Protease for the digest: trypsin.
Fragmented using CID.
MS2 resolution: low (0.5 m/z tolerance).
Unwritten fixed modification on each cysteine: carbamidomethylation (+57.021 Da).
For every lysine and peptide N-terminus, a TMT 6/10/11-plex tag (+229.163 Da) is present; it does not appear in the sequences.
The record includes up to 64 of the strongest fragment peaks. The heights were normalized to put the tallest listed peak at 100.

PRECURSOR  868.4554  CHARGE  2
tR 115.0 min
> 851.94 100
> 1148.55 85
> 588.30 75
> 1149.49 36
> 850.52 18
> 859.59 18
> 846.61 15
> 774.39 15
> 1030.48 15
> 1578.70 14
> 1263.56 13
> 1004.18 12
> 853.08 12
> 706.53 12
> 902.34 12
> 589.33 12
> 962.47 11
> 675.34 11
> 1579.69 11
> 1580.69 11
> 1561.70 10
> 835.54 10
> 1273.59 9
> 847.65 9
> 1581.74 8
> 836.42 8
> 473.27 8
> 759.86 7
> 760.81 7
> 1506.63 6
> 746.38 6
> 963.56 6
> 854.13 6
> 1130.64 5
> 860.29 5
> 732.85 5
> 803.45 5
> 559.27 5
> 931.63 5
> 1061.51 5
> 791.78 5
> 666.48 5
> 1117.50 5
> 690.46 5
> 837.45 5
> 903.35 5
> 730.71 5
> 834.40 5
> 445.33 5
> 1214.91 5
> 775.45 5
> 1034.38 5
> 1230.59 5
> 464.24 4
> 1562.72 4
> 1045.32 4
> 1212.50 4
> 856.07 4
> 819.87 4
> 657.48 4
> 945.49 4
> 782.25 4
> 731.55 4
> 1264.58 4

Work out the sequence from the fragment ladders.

The precursor appears at m/z 868.4554 with charge 2+; its neutral mass is 1734.896 Da.

From the C-terminus, the y series, with water plus one proton (19.018) as its origin:
y? 706.53: +687.51 = residues not identified by this step
y? 834.40: +127.87 = Q
y? 962.47: +128.07 = Q
y? 1061.51: +99.04 = V
y? 1148.55: +87.04 = S
y? 1263.56: +115.01 = D
From the end of the y ladder to the whole peptide (MH+): 472.34 = a gap that may be D + Q, or E + N, or G + W, or R + S, after taking off the terminal +229.16 (this step gives no order)

Stepping through the b ions from the N-terminus, beginning from a proton (1.007):
b2 473.27: +472.26 = a gap that may be D + Q, or E + N, or G + W, or R + S, after taking off the terminal +229.16 (this step gives no order)
b3 588.30: +115.03 = D
b4 675.34: +87.04 = S
b5 774.39: +99.05 = V
b6 902.34: +127.95 = Q
b7 1030.48: +128.14 = Q
b8 1117.50: +87.02 = S
b9 1230.59: +113.09 = L/I
b? 1561.70: +331.11 = residues not identified by this step
What remains between the final b ion and the whole peptide (MH+, less water)? 156.19 = R

Sequence with mass gaps: {472.26}DSVQQSL{331.11}R. I and L are not distinguished.

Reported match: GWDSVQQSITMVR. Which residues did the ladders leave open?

Gap 472.26 -> [TMT6plex]-GW (472.264)
Gap 331.11 -> TMV (331.157)
The whole peptide comes to 1734.893 Da, against 1734.896 measured.

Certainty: very strong
Labelled peaks: {"445.33": "a2", "473.27": "b2", "588.30": "b3", "589.33": "b3 isotope", "675.34": "b4", "706.53": "y6", "746.38": "a5", "774.39": "b5", "775.45": "b5 isotope", "834.40": "y7", "859.59": "prec-H2O++", "902.34": "b6", "903.35": "b6 isotope", "945.49": "y8-NH3", "962.47": "y8", "963.56": "y8 isotope", "1030.48": "b7", "1061.51": "y9", "1117.50": "b8", "1130.64": "y10-H2O", "1148.55": "y10", "1149.49": "y10 isotope", "1212.50": "b9-H2O", "1230.59": "b9", "1263.56": "y11", "1264.58": "y11 isotope", "1561.70": "b12", "1562.72": "b12 isotope"}